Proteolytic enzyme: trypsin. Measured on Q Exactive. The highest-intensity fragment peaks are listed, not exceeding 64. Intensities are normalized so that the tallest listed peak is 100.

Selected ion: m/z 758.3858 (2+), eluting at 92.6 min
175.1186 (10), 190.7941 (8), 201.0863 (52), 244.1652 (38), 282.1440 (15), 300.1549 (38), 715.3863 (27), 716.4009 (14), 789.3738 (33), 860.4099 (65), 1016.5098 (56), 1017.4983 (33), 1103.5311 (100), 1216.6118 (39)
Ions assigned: {"y1 +R": 175.1186, "y6": 789.3738, "y7 +A": 860.4099, "y10 +SGV": 1103.5311, "y11 +L": 1216.6118, "b2 +EA": 201.0863, "b3 +V": 300.1549, "b3-H2O": 282.1440}
Peptide candidates:
1. EAVLSGVALEDEQR (very strong, 99%)
Modifications: none; Chemical formula: C63H106N18O25; Calculated mass: 1514.7577 Da; Error: -0.4 ppm; Matched intensity: 67%; Cleavages seen: 6 of 13; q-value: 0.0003; Observed mass: 1514.757 Da